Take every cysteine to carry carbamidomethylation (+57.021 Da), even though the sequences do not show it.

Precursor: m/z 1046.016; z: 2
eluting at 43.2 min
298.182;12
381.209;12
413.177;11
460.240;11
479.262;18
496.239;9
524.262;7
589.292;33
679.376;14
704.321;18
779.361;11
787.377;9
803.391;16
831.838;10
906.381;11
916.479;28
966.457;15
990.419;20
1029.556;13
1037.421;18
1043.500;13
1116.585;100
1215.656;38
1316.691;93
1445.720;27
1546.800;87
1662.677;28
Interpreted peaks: 589.292 = y5, 704.321 = y6 +D, 803.391 = y7 +V, 916.479 = y8 +L, 1029.556 = y9 +I, 1116.585 = y10 +S, 1215.656 = y11 +V, 1316.691 = y12 +T, 1546.800 = y14 +TE
Candidate peptides:
1. TNEEATETVSILVDGLEDR	99%
Molecular formula: C86H143N23O37 | Bonds covered: 9 of 18 | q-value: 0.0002 | Order taken from the database: T1-A5, T6-E7, G15-R19

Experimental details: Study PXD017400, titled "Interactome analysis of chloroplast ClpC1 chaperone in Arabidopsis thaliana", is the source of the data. Sample from Arabidopsis thaliana. Recorded for this sample: material: rosette leaf, StrepTactin affinity eluate. The peptides result from digestion with trypsin. Measurements were performed with Q Exactive as the instrument.